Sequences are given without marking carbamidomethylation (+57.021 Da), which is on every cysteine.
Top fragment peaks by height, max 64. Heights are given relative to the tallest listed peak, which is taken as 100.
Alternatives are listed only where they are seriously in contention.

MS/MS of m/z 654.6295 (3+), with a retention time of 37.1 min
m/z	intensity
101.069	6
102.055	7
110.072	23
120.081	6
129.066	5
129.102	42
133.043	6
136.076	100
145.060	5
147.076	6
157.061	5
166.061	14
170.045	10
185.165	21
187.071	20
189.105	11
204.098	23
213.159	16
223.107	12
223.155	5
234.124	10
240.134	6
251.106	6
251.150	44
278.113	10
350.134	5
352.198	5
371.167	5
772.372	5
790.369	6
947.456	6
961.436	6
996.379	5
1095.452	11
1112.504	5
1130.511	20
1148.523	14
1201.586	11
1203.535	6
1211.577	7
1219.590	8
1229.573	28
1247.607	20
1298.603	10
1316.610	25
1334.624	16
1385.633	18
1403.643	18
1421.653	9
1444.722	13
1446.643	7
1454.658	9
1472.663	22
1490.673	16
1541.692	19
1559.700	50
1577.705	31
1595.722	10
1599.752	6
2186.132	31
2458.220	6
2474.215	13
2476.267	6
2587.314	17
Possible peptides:
  IHTNWTGHGGSVSSSSYNA - confident, 99%
Modified residues: none | Molecular formula: C83H120N26O30 | Calculated mass: 1960.8664 Da | Explained intensity: 46% | Bonds covered: 8 of 18 | Protein match: 6-phosphogluconate dehydrogenase, decarboxylating (Pgd, Q9DCD0) | Order taken from the database: I1-H2, N4-H8, G9-S11, V12-S13, N18-A19
What each peak is: 110.07 is imm. H; 136.08 is imm. Y; 145.06 is int(GS); 187.07 is y2-NH3; 204.10 is y2; 223.16 is a2; 251.15 is b2; 278.11 is int(YN); 350.13 is y3-NH3; 352.20 is b3; 947.46 is b8; 1130.51 is b11-H2O; 1148.52 is b11; 1229.57 is b12-H2O; 1316.61 is b13-H2O; 1334.62 is b13; 1403.64 is b14-H2O; 1421.65 is b14; 1490.67 is b15-H2O; 1577.71 is b16-H2O; 1595.72 is b16

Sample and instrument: Species of origin: Mus musculus. The peptides were not produced by a protease digestion step. Spectrometer: Q Exactive.